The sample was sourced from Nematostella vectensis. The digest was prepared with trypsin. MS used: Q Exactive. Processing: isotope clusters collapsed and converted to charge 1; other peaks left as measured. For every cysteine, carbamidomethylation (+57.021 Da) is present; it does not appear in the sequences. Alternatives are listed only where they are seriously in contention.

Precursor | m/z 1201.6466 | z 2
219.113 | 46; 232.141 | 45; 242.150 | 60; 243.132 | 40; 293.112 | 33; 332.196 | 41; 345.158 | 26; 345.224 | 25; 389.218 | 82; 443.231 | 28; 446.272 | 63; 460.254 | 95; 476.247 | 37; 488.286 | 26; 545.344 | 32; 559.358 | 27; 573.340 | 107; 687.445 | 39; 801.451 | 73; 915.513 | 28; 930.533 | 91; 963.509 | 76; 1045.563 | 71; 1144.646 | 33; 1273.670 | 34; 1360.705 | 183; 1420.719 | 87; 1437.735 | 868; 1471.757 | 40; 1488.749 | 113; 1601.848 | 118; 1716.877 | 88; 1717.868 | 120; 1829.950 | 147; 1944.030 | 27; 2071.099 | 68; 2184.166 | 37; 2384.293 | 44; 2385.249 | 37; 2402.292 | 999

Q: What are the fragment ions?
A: 232.141 = y2; 345.224 = y3; 446.272 = y4; 559.358 = y5; 687.445 = y6; 930.533 = y8; 1045.563 = y9; 1273.670 = y11; 1360.705 = y12; 1488.749 = y13; 1601.848 = y14; 1716.877 = y15; 1829.950 = y16; 2071.099 = y18; 2184.166 = y19; 219.113 = b2; 332.196 = b3; 460.254 = b4; 573.340 = b5; 801.451 = b7; 963.509 = y17-17^2; 443.231 = b4-17; 545.344 = a5; 2402.292 = precursor; 1717.868 = y15 13C

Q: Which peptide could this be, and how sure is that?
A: FAIQIIDLQSEVDNEKLTLGR 99%

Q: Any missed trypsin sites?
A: It contains 1, located after K16.